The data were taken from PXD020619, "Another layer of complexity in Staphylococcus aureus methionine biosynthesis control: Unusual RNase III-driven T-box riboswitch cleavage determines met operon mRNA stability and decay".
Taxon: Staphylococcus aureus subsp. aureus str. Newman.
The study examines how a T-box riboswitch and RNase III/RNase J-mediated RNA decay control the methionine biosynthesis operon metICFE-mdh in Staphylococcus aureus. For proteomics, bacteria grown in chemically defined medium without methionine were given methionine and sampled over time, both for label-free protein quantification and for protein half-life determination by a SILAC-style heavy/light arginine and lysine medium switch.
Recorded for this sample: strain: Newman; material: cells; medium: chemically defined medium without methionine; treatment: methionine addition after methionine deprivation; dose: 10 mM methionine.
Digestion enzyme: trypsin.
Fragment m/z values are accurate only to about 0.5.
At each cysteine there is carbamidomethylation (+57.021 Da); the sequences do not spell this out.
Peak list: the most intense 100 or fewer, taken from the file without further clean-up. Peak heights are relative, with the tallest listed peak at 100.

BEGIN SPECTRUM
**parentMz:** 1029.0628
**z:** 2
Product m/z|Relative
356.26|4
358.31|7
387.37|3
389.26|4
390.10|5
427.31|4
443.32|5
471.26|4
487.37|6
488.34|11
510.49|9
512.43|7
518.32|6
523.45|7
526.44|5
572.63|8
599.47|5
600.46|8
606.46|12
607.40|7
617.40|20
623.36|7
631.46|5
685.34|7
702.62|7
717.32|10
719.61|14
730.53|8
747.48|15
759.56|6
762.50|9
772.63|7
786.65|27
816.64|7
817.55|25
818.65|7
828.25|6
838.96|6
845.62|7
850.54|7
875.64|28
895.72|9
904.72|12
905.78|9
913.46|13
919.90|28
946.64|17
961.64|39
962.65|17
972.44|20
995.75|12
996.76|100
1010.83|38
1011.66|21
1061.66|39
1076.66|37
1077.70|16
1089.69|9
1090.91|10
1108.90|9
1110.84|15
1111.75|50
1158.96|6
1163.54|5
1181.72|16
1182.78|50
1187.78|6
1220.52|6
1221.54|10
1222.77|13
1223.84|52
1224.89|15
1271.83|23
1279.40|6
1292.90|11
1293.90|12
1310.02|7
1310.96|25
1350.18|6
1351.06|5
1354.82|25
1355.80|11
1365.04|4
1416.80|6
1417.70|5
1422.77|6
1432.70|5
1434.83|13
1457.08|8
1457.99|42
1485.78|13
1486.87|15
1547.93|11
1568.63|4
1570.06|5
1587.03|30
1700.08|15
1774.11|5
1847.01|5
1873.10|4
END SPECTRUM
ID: LPFIEFQADPIYINQIK[+8.0142] [99%]
PTMs: a heavy SILAC label on K17 | Chemical formula: C93[13C]6H149N19[15N]2O26 | Intensity explained: 43% | Bond coverage: 11 of 16 | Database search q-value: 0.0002 | From protein: Uncharacterized protein (NWMN_0641, A0A0H3KEX5) | Protein positions: 177-193
Labelled peaks:
  358.31 b3
  510.49 y4
  600.46 b5
  606.46 y5-NH3
  607.40 y5-NH3 isotope
  719.61 a6
  730.53 b6-NH3
  747.48 b6
  786.65 y6
  850.54 y14^2
  875.64 b7
  946.64 b8
  996.76 y8
  1061.66 b9
  1111.75 y9
  1182.78 y10
  1271.83 b11
  1292.90 y11-H2O
  1293.90 y11-NH3
  1310.96 y11
  1416.80 b12-H2O
  1417.70 b12-H2O isotope
  1434.83 b12
  1457.99 y12
  1547.93 b13
  1587.03 y13
  1700.08 y14
  1847.01 y15